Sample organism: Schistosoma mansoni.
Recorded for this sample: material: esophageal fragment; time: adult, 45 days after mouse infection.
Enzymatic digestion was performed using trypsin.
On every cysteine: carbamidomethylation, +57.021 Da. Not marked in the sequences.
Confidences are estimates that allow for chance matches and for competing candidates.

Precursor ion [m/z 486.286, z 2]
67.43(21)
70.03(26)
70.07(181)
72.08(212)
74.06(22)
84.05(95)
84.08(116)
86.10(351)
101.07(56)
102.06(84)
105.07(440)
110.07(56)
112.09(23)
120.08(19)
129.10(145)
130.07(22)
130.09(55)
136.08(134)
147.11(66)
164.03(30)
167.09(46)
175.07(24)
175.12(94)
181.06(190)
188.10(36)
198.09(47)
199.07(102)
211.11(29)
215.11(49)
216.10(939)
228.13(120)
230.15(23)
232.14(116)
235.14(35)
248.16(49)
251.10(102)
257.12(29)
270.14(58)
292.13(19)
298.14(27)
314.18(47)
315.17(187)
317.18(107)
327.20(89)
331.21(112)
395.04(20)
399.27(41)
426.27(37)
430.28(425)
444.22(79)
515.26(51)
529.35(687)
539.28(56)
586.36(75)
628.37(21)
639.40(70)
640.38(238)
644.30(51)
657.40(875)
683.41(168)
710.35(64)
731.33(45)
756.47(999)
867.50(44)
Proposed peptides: {"SQVQVVVGR": 0.99}
Mods: none
Formula: C41H74N14O13
Cleavages seen: 7 of 8
Peak assignments:
72.08  V immonium
84.05  Q-NH3 immonium
101.07  Q immonium
112.09  R-NH3 immonium
175.12  y1
188.10  a2
198.09  b2-H2O
199.07  b2-NH3
215.11  y2-NH3
216.10  b2
228.13  internal-QV
232.14  y2
298.14  b3-NH3
314.18  y3-NH3
315.17  b3
327.20  internal-VQV
331.21  y3
426.27  internal-VQVV
430.28  y4
529.35  y5
640.38  y6-NH3
657.40  y6
756.47  y7
867.50  y8-NH3